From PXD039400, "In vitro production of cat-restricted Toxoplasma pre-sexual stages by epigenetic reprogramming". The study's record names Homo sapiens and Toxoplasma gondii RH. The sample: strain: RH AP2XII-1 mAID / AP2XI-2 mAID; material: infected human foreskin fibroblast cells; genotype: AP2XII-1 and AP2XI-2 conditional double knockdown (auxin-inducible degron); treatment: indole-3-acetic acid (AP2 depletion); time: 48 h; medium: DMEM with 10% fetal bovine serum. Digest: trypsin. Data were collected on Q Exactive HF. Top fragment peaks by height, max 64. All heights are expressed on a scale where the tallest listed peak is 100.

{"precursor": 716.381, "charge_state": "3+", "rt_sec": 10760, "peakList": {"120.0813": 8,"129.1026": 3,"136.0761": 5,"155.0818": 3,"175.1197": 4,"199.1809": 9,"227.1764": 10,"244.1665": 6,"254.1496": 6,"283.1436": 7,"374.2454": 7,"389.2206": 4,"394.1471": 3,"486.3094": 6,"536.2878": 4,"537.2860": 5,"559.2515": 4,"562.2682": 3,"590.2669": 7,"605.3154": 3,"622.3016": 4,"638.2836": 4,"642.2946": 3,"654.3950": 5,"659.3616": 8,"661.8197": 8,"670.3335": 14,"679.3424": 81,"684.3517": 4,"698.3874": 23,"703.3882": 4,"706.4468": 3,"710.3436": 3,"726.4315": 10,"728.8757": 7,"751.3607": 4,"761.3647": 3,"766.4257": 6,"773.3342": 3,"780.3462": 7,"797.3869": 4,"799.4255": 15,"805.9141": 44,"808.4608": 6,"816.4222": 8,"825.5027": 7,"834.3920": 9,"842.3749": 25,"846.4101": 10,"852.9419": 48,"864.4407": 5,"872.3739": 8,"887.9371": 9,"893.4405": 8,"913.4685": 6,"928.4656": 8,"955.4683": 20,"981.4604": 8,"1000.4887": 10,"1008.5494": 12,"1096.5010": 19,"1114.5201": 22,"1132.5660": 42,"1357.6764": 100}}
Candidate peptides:
- LLFYPGVPQGFETPDKNPK: 0.99
Modifications: none | Molecular formula: C102H151N23O28 | Bond coverage: 11 of 18 | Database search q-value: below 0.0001 | Source protein: Phospholipase/carboxylesterase (BN1205_058030, B9PX11) | Species: Toxoplasma gondii
Identified fragments:
m/z 120.0813: imm(F)
m/z 129.1026: y1-H2O
m/z 136.0761: imm(Y)
m/z 155.0818: internal-PG
m/z 199.1809: a2
m/z 227.1764: b2
m/z 244.1665: y2
m/z 254.1496: internal-PGV
m/z 374.2454: b3
m/z 486.3094: y4
m/z 536.2878: internal-PGVPQG
m/z 559.2515: internal-PQGFE
m/z 622.3016: y11-NH3(2+)
m/z 670.3335: y12-H2O(2+)
m/z 679.3424: y12(2+)
m/z 698.3874: y6
m/z 728.8757: y13(2+)
m/z 799.4255: y7
m/z 805.9141: y15(2+)
m/z 928.4656: y8
m/z 1132.5660: y10
m/z 1357.6764: y12